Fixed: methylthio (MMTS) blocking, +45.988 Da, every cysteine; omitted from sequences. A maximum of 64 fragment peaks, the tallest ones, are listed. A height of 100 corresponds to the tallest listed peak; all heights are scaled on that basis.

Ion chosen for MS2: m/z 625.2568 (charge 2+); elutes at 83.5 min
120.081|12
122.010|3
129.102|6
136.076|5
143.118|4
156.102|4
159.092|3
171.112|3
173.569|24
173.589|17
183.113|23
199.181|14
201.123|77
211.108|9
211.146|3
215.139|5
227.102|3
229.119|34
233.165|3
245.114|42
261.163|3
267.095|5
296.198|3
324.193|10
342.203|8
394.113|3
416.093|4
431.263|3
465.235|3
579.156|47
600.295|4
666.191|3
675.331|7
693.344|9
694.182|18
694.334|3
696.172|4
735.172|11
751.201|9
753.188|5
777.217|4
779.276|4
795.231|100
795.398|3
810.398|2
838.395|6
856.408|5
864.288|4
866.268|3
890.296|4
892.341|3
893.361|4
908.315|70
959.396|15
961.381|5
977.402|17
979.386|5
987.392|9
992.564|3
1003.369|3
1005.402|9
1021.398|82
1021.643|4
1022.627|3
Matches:
1. EVLITDYCPE with a sodium ion in place of a proton (+21.982 Da); the site is not settled	0.90
From protein: Odorant-binding protein 1a (Obp1a, Q9D3H2) | Residues: 154-163 | Protein's organism: Mus musculus | Observed mass: 1248.499 Da
Peak annotations: [(136.08, "Y immonium"), (201.12, "a2"), (211.11, "b2-H2O"), (215.14, "int IT"), (227.10, "y2-H2O"), (229.12, "b2"), (245.11, "y2"), (324.19, "b3-H2O"), (342.20, "b3"), (394.11, "y3"), (465.24, "int LITD[Cation:Na]"), (675.33, "b6-H2O"), (693.34, "b6"), (694.18, "y5"), (777.22, "y6-H2O"), (795.23, "y6"), (838.40, "b7-H2O"), (856.41, "b7"), (890.30, "y7-H2O"), (908.32, "y7"), (987.39, "b8-H2O"), (1005.40, "b8"), (1021.40, "y8")]

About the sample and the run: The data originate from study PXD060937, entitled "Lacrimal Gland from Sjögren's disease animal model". Sample organism: Mus musculus. Sample details: material: lacrimal gland; strain: BALB/c; health: healthy control; time: 38 weeks of age; extract: urea lysate, S-Trap tryptic digest. Enzyme used for proteolysis: trypsin. Instrument and fragmentation method: Orbitrap Fusion ETD, HCD.